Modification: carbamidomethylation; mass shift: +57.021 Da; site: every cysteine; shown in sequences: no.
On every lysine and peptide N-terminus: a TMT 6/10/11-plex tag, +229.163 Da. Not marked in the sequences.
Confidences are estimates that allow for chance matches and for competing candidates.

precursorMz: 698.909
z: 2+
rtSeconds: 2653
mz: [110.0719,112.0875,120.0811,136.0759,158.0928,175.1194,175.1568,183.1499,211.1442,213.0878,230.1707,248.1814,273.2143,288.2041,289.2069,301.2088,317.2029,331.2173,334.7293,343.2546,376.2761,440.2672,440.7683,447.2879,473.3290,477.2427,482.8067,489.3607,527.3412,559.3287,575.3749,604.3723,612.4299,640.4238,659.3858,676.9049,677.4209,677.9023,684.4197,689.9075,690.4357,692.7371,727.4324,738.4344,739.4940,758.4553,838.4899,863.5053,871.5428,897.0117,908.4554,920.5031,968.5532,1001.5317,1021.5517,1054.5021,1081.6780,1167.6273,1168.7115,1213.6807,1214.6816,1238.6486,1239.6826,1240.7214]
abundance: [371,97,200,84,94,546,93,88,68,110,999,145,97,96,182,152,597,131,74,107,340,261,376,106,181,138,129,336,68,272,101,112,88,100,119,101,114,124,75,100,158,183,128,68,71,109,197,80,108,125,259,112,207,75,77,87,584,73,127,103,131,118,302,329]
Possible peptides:
1) TLDSFDLK 98%
Formula: C58[13C]8H107N11[15N]2O19 | Backbone bonds with an ion: 4 of 7 | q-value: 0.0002 | Precursor neutral mass: 1395.803 Da | Order not shown by the fragments: L2-D3, S4-D6
Peaks accounted for:
mz,ion
120.0811,F immonium
230.1707,intact tag
331.2173,b1
376.2761,y1
489.3607,y2
559.3287,b3
689.9075,p-H2O++
838.4899,y5
908.4554,b6
1021.5517,b7
Another precursor seems to contribute: SPILVATAVAAR, charge 2, m/z 699.44; its peaks: y1 175.1194, b3 527.3412, b4 640.4238, y7 659.3858, b5 739.4940, y8 758.4553, y9 871.5428, b9 1081.6780

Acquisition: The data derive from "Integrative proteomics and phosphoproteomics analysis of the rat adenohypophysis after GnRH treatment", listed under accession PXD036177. Material from Rattus norvegicus was analysed. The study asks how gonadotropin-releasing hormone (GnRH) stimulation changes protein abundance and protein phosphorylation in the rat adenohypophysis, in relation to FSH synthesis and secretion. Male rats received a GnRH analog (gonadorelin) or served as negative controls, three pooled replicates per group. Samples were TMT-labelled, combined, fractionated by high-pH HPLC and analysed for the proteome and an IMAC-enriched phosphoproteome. The peptides come from proteins digested with trypsin. MS2 spectra: HCD, acquired on Q Exactive HF.